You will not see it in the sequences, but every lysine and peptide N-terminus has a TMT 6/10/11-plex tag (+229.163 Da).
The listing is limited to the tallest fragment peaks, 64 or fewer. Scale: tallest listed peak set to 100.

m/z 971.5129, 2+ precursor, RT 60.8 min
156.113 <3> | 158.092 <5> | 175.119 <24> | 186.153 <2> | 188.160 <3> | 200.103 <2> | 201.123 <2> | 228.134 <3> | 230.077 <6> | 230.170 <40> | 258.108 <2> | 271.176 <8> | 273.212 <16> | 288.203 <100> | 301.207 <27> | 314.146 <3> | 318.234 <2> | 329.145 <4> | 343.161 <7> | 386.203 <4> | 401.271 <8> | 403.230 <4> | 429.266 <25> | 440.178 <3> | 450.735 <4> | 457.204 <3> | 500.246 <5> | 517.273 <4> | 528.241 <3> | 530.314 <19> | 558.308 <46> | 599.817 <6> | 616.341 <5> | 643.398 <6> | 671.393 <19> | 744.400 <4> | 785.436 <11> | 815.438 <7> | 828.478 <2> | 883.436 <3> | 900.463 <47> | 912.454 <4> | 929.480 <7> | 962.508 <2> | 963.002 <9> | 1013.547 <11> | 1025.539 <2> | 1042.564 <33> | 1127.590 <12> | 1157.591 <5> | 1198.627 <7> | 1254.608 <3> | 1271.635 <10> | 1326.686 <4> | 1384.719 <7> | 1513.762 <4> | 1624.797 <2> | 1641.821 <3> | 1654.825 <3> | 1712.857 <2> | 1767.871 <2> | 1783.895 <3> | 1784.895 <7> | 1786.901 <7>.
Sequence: AQEINDLNAQVNDLR (prob. 99%)
Modifications: only the fixed ones; Chemical formula: C78[13C]4H137N24[15N]O29; Calculated mass: 1941.0119 Da; Precursor mass error: -0.3 ppm; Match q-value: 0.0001; Protein match: Isoform 7 of Troponin I (wupA, P36188-8); Residues: 121-135; Taxon: Drosophila melanogaster; Neutral mass: 1941.011 Da
Peak annotations: 158.092 -> y1-NH3, 175.119 -> y1, 200.103 -> internal AQ, 228.134 -> internal IN, 230.077 -> internal ND, 230.170 -> cleaved tag, 258.108 -> internal QE, 271.176 -> y2-NH3, 273.212 -> a1, 288.203 -> y2, 301.207 -> b1, 314.146 -> internal NAQ, 329.145 -> internal VND, 343.161 -> internal IND, 386.203 -> y3-NH3, 401.271 -> a2, 403.230 -> y3, 429.266 -> b2, 457.204 -> internal NDLN, 500.246 -> y4-NH3, 517.273 -> y4, 530.314 -> a3, 558.308 -> b3, 616.341 -> y5, 643.398 -> a4, 671.393 -> b4, 744.400 -> y6, 785.436 -> b5, 815.438 -> y7, 883.436 -> b6-NH3, 900.463 -> b6, 912.454 -> y8-NH3, 929.480 -> y8, 962.508 -> parent-H2O 2+, 963.002 -> parent-NH3 2+, 1013.547 -> b7, 1025.539 -> y9-NH3, 1042.564 -> y9, 1127.590 -> b8, 1157.591 -> y10, 1198.627 -> b9, 1254.608 -> y11-NH3, 1271.635 -> y11, 1326.686 -> b10, 1384.719 -> y12, 1513.762 -> y13, 1624.797 -> y14-NH3, 1641.821 -> y14, 1654.825 -> b13

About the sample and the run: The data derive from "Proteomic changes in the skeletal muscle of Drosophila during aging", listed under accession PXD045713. The sample analysed here came from Drosophila melanogaster. Sample details: run type: fraction series; strain: w1118; material: thorax (skeletal muscle), male; mixed conditions: age 1 week and 8 weeks; fraction: 6. Digest: trypsin. Acquisition: HCD on Orbitrap Fusion.